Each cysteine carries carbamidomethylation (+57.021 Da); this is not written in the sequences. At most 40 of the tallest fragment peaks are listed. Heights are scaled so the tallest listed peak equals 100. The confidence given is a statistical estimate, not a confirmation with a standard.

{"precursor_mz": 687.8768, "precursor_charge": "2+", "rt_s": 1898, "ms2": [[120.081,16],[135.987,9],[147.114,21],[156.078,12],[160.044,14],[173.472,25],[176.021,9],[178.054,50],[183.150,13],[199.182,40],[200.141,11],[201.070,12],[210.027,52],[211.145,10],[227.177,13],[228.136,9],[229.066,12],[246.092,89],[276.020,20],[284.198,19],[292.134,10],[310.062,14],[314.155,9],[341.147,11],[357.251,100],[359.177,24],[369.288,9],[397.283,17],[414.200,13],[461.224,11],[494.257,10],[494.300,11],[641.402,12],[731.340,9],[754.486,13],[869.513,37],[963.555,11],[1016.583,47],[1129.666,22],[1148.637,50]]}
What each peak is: 147.11 y(1) +K | 357.25 y(3) +PI | 641.40 y(6) +NAV | 754.49 y(7) +L | 869.51 y(8) +D | 1016.58 y(9) +F | 1129.67 y(10) +L | 246.09 b(2) +MN | 359.18 b(3) +L | 229.07 b(2)-NH3 | 183.15 PI-CO internal | 200.14 NL-CO internal | 211.15 PI internal | 228.14 NL internal | 414.20 DLNA internal | 120.08 imm. F
Proposed peptides:
1. MNLFDLNAVPIK (secure)
Monoisotopic mass: 1373.7377 Da | Precursor mass error: +1.0 ppm | Intensity explained: 50% | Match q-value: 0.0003 | Protein: Large ribosomal subunit protein uL15 (rplO, Q1Q158) | Position in protein: 1-12 | Protein's organism: Kuenenia stuttgartiensis | Residues the ladder does not order: M1-N2, N7-V9, P10-I11

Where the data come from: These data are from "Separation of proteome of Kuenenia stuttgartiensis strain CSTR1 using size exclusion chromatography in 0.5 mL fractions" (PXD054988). Derived from Candidatus Kuenenia stuttgartensis. French press lysis, SEC (Superdex 200, 100 mM ammonium bicarbonate), GAPDH internal standard, DTT/IAA, trypsin digestion, C18 desalting, nano-LC-MS/MS on Orbitrap Fusion, 60 min gradient. Experimental condition: run type: fraction series; strain: CSTR1; material: cell extract; extract: size exclusion fraction F3 (0.5 mL); fraction: F3. Digestion of the proteins employed trypsin. The instrument in this experiment was Orbitrap Fusion; ions were fragmented by HCD.